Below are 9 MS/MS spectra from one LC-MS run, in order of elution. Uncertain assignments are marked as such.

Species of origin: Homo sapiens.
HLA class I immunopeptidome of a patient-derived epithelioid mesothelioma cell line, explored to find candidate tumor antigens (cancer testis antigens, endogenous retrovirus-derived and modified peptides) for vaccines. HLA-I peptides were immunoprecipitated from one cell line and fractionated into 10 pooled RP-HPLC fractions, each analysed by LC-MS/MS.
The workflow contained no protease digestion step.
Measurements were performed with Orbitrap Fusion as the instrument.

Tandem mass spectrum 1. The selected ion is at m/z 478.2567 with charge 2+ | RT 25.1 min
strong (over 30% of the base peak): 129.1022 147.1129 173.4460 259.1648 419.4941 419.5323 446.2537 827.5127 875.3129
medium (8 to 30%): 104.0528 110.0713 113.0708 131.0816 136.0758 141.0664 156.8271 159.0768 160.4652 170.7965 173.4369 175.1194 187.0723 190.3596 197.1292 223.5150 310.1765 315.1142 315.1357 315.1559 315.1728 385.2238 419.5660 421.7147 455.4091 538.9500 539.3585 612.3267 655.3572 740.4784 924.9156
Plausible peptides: unknown

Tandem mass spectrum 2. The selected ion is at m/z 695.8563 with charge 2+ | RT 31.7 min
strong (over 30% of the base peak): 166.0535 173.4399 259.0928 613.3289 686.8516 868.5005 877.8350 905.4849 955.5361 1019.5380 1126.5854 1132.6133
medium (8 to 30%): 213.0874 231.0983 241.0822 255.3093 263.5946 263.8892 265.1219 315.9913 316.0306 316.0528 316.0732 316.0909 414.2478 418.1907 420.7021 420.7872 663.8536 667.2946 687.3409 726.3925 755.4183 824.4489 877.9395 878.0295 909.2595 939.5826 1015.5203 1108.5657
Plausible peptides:
- EEINNLREKVM[+15.9949], 95%
Mass error: +4.2 ppm
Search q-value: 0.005
Organism: Homo sapiens
Residues whose order the peaks leave open: N5-K9
Fragment ions: 166.05 is y1+, 265.12 is y2+, 905.48 is y7+, 1019.54 is y8+, 1132.61 is y9+, 259.09 is b2+, 1126.59 is b9+, 613.33 is b10++, 955.54 is y8-CH4SO+, 241.08 is b2-H2O+, 1108.57 is b9-H2O+, 231.10 is a2+, 663.85 is prec-CH4SO++, 686.85 is prec-H2O++, 687.34 is prec-NH3++, 414.25 is int. REK

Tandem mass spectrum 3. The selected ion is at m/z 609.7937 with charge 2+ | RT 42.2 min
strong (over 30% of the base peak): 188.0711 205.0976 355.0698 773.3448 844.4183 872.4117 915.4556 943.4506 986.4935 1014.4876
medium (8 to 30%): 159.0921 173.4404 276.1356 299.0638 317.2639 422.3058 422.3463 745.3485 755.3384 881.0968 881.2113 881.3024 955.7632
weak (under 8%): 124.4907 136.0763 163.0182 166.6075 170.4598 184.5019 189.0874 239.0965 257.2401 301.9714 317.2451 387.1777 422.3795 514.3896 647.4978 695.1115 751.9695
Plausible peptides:
- EERETQVAAW, 90%
Mass error: +4.2 ppm
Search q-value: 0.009
Organism: Homo sapiens
Residues whose order the peaks leave open: E1-Q6
Fragment ions: 205.10 is y1+, 276.14 is y2+, 773.34 is b6+, 387.18 is b6++, 872.41 is b7+, 943.45 is b8+, 1014.49 is b9+, 755.34 is b6-H2O+, 745.35 is a6+, 844.42 is a7+, 915.46 is a8+, 986.49 is a9+, 159.09 is immonium W

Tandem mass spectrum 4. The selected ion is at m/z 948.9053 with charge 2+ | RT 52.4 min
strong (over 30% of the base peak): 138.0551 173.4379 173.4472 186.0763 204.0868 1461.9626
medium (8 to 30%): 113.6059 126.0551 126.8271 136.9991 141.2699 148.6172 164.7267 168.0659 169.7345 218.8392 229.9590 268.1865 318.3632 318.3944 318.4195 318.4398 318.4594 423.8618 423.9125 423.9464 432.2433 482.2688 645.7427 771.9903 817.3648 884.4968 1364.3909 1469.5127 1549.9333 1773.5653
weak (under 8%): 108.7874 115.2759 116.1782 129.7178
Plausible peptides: no reliable match

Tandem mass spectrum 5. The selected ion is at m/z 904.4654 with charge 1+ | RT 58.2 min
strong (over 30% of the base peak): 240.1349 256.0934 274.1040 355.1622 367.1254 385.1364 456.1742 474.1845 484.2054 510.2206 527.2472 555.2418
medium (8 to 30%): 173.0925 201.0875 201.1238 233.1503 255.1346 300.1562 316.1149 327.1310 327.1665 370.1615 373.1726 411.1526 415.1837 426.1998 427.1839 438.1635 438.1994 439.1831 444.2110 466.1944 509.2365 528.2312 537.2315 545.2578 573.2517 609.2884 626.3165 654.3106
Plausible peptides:
- AEDGTVVTI, 85%
- AVSDEAVLT, 5%
- LGSDAEVLT, 5%
The evidence is split between these peptides.
Mass error: +3.5 ppm
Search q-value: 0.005
Organism: Homo sapiens
Residues whose order the peaks leave open: A1-E2, G4-T5, T8-I9
Fragment ions for the first candidate: 233.15 is y2+, 201.09 is b2+, 316.11 is b3+, 474.18 is b5+, 573.25 is b6+, 456.17 is b5-H2O+, 555.24 is b6-H2O+, 654.31 is b7-H2O+, 173.09 is a2+, 545.26 is a6+, 256.09 is int. DGT-H2O, 274.10 is int. DGT, 373.17 is int. DGTV

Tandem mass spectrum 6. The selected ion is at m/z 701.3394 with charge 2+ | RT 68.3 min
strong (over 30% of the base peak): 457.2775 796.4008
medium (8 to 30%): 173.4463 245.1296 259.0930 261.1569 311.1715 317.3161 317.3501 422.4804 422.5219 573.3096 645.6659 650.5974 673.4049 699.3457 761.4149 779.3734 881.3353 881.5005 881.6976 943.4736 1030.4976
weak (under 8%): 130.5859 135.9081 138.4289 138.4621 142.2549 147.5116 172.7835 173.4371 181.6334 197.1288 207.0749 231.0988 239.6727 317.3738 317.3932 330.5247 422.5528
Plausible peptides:
- EEISFPPTYRY, 98%
Mass error: +2.1 ppm
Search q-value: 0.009
Organism: Homo sapiens
Residues whose order the peaks leave open: P7-Y11
Fragment ions: 699.35 is y5+, 796.40 is y6+, 943.47 is y7+, 1030.50 is y8+, 259.09 is b2+, 779.37 is y6-NH3+, 231.10 is a2+

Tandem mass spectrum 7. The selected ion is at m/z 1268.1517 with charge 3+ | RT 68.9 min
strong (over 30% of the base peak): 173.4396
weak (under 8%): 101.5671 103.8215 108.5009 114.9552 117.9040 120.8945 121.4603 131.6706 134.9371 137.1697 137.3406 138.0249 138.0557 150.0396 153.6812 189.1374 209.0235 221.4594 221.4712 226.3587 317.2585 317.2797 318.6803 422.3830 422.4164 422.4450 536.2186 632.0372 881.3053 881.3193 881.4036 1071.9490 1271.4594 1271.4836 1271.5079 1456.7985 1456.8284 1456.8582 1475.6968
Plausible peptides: no reliable match

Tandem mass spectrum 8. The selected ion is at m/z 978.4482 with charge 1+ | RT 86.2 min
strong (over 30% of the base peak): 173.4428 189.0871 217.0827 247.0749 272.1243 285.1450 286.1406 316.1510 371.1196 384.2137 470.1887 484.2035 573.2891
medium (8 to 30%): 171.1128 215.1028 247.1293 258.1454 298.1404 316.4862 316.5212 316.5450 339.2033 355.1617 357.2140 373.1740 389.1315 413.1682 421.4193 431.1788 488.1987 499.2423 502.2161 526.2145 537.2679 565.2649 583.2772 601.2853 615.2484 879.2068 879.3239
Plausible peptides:
- SEVDGLMDL, 95%
Mass error: +3.4 ppm
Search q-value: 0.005
Organism: Homo sapiens
Residues whose order the peaks leave open: S1-E2, D8-L9
Fragment ions: 247.13 is y2+, 217.08 is b2+, 316.15 is b3+, 431.18 is b4+, 488.20 is b5+, 601.29 is b6+, 413.17 is b4-H2O+, 470.19 is b5-H2O+, 583.28 is b6-H2O+, 189.09 is a2+, 573.29 is a6+, 272.12 is int. VDG, 286.14 is int. DGL

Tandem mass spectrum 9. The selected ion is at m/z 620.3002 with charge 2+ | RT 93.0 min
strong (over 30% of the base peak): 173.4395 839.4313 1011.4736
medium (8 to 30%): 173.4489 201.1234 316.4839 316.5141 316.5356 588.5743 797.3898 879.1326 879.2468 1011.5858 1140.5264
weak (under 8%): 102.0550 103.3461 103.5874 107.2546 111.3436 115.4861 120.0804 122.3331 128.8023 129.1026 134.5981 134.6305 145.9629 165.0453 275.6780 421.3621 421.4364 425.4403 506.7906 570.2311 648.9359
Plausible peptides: no peptide assigned